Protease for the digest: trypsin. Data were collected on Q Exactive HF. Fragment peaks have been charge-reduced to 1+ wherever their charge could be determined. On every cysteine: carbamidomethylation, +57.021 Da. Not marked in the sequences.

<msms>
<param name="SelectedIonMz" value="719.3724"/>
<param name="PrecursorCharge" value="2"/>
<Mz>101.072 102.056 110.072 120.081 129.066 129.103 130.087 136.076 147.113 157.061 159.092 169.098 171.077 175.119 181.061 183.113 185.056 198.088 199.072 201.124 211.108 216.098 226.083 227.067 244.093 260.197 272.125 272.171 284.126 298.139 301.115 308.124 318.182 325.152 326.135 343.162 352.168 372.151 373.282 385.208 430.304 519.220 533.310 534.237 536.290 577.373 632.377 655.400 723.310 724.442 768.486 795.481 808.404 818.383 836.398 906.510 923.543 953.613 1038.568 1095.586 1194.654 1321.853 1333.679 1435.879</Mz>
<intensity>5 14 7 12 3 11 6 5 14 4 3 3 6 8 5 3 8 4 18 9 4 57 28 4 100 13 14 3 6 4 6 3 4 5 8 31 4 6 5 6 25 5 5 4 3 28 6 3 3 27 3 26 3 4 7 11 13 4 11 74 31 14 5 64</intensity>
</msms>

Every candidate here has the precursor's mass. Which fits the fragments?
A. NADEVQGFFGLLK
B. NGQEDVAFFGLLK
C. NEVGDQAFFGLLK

C.

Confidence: 99%
Marked peaks: immonium Q at 101.07, immonium E at 102.06, immonium F at 120.08, y(1)-H2O at 129.10, y(1)-NH3 at 130.09, y(1) at 147.11, a(2) at 216.10, b(2)-H2O at 226.08, b(2)-NH3 at 227.07, b(2) at 244.09, y(2) at 260.20, internal VGD at 272.13, internal GDQ at 301.12, internal FGL at 318.18, b(3)-H2O at 325.15, b(3)-NH3 at 326.14, b(3) at 343.16, internal FFG at 352.17, internal GDQA at 372.15, y(3) at 373.28, y(4) at 430.30, y(5) at 577.37, y(6) at 724.44, y(7) at 795.48, y(8)-NH3 at 906.51, y(8) at 923.54, y(9) at 1038.57, y(10) at 1095.59, y(11) at 1194.65